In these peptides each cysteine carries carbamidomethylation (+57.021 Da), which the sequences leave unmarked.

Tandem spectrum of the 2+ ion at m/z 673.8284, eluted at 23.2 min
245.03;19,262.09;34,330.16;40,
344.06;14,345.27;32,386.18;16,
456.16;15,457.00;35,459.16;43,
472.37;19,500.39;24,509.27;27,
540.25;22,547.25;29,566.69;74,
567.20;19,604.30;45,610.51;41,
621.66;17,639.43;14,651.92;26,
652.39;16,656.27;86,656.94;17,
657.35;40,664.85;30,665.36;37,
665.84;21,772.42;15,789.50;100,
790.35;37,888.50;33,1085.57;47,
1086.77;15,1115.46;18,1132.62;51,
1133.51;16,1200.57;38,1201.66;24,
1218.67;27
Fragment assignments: 245.03 = y2-17, 262.09 = y2, 330.16 = b3, 386.18 = y7-18^2, 459.16 = b4, 500.39 = y9-18^2, 509.27 = y9^2, 540.25 = b5-18, 547.25 = y4, 566.69 = y10^2, 604.30 = y5, 664.85 = p-18^2, 772.42 = a8 or y7-17, 789.50 = y7, 790.35 = y7 M+1, 888.50 = y8, 1085.57 = b10, 1086.77 = b10 M+1, 1115.46 = y10-17, 1132.62 = y10, 1133.51 = y10 M+1, 1200.57 = b11, 1201.66 = b11 M+1
Likeliest peptide: TLDEVNAGREDK (99%)
Monoisotopic mass: 1345.6474 Da | Precursor error: -3.8 ppm | Explained intensity: 63% | Bonds covered: 8 of 11 | Source protein: Homoserine dehydrogenase (AB1Y20_001378, A0AB34KCE0) | Organism: Prymnesium parvum | Neutral mass: 1345.642 Da | Residues the ladder does not order: T1-L2, N6-A7, R9-E10

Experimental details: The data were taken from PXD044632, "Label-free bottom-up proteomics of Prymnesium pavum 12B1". Taxon: Prymnesium parvum. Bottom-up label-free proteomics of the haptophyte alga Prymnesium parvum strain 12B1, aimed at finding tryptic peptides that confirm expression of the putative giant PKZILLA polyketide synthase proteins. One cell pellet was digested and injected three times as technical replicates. Conditions of this sample: strain: 12B1; material: lyophilized cell pellet; extract: tryptic peptides (urea/SDS lysate). The enzyme used for digestion was trypsin. Measured on Orbitrap Fusion (CID). Fragment m/z values are accurate only to about 0.5.